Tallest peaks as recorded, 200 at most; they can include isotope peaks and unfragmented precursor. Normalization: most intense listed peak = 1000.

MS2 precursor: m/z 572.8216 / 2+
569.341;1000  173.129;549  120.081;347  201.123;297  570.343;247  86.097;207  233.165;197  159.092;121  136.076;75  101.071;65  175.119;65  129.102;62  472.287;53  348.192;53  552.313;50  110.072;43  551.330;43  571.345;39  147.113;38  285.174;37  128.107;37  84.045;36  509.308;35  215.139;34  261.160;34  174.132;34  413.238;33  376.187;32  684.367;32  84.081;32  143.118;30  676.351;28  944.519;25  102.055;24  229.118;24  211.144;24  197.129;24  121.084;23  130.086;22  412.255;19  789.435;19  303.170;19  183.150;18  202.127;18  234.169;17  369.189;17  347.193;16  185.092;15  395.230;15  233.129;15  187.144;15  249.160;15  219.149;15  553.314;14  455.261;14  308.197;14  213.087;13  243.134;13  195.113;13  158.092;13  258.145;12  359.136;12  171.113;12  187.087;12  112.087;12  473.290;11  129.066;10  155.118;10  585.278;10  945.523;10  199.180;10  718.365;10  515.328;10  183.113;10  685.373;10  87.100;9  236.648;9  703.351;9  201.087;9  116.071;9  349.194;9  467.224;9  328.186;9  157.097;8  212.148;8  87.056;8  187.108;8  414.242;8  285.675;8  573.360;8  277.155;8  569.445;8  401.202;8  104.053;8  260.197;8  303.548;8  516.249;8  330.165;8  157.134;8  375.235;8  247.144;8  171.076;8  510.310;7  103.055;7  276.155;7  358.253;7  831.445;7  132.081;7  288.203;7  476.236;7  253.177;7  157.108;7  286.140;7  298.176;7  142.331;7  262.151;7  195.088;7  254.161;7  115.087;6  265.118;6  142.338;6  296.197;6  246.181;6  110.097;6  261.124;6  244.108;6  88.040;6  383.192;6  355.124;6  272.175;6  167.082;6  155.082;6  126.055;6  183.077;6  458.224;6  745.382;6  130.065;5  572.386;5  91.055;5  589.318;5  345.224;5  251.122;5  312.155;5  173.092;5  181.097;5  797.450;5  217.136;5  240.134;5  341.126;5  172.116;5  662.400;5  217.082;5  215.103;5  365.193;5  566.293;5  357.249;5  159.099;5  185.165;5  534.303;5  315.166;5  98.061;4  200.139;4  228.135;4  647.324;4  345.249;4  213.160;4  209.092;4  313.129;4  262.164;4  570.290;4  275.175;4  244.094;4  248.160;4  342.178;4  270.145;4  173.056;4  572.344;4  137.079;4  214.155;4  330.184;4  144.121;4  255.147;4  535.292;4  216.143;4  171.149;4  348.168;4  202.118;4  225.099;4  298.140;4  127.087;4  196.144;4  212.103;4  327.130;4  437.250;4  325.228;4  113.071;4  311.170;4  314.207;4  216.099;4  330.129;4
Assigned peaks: 175.119 (y1); 262.151 (y2); 375.235 (y3); 472.287 (y4); 569.341 (y5); 285.174 (y5^2); 684.367 (y6); 797.450 (y7); 944.519 (y8); 201.123 (b2); 348.192 (b3); 157.108 (y1-18); 158.092 (y1-17); 455.261 (y4-17); 551.330 (y5-18); 552.313 (y5-17); 183.113 (b2-18); 330.184 (b3-18); 173.129 (a2); 183.150 (internal-PL-28); 185.092 (internal-DP-28); 195.113 (internal-PP); 211.144 (internal-PL); 213.087 (internal-DP); 219.149 (internal-VF-28); 229.118 (internal-ID); 233.165 (internal-FI-28); 247.144 (internal-VF); 261.160 (internal-FI); 298.176 (internal-PLS); 308.197 (internal-PPL); 376.187 (internal-FID); 395.230 (internal-PPLS); 86.097 (L/I immonium); 88.040 (D immonium); 112.087 (R-17 immonium); 120.081 (F immonium); 87.100 (L/I immonium iso1); 121.084 (F immonium iso1); 174.132 (a2 iso1); 202.127 (b2 iso1); 212.148 (internal-PL iso1); 234.169 (internal-FI-28 iso1); 262.164 (internal-FI iso1); 285.675 (y5^2 iso1); 349.194 (b3 iso1); 473.290 (y4 iso1); 553.314 (y5-17 iso1); 570.343 (y5 iso1); 571.345 (y5 iso2); 572.344 (y5 iso3); 685.373 (y6 iso1); 945.523 (y8 iso1)
Peptide call: TVFIDPPLSR
Confidence: confident
PTMs: none | Elemental formula: C53H85N13O15 | Calculated mass: 1143.6288 Da | Share of listed intensity explained: 70% | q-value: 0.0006 | Cleavage: one end was not made by the enzyme

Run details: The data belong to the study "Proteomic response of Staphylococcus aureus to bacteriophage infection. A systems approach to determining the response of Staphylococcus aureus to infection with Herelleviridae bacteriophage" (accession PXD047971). Material from Staphylococcus aureus was analysed. The proteins underwent trypsin digestion. Acquisition instrument: Q Exactive HF.